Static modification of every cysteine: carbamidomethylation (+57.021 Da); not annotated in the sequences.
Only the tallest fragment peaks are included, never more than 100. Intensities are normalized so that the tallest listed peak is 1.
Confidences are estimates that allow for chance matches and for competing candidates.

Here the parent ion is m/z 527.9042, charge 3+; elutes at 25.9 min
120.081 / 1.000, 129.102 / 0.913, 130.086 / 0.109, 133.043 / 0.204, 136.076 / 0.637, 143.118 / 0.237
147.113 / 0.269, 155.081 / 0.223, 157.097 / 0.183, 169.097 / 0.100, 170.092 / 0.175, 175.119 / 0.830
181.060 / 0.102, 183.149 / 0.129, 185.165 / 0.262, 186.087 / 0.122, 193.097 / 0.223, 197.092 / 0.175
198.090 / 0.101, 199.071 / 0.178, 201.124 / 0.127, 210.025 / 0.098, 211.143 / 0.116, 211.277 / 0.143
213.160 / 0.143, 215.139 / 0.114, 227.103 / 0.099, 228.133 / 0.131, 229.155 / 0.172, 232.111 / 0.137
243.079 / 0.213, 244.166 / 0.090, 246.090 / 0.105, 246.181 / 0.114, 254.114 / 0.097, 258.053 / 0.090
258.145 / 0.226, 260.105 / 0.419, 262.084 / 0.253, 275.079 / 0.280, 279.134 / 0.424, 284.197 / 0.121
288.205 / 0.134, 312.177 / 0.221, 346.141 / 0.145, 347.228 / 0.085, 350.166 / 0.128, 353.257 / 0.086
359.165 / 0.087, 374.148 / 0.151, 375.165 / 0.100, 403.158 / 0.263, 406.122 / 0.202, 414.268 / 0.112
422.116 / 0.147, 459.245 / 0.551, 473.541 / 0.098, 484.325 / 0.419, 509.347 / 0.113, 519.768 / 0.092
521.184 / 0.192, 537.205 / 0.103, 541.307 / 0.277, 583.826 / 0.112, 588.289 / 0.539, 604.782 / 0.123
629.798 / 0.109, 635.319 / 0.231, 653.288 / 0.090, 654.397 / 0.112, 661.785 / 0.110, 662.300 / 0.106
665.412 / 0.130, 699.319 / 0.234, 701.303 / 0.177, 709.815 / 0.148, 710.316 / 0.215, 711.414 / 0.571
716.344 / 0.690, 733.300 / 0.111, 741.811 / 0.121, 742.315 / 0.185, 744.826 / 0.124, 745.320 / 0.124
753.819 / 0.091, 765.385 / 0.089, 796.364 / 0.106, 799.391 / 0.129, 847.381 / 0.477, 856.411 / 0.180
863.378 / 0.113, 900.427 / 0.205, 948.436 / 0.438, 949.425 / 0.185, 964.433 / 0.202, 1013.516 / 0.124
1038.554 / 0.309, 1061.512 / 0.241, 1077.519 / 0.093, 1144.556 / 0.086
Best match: VCNM[+15.9949]LTMQEFHR
Certainty: 0.98
Runners-up: -
PTMs: oxidation on M4 | Molecular formula: C65H104N20O20S3 | Monoisotopic mass: 1580.6898 Da | Error: +0.6 ppm | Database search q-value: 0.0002
Peak annotations: 120.081 imm(F), 175.119 y1, 716.344 y5, 459.245 y3, 588.289 y4, 847.381 y6, 948.436 y7, 260.105 b2, 1061.512 y8, 699.319 y5-NH3, 312.177 y2, 710.316 y11-CH4SO++ M+1, 133.043 imm(C(cam)), 521.184 b4, 742.315 y11++ M+1, 374.148 b3, 709.815 y11-CH4SO++, 422.116 CNM[+15.9949] internal, 232.111 a2, 350.166 y5-NH3++, 604.782 y9++, 741.811 y11++, 733.300 y11-NH3++, 653.288 y10-NH3++, 1144.556 y9-CH4SO

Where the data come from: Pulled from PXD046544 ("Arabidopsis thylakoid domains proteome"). The material is from Arabidopsis thaliana. The proteins were cleaved with trypsin. Acquisition: HCD on Q Exactive.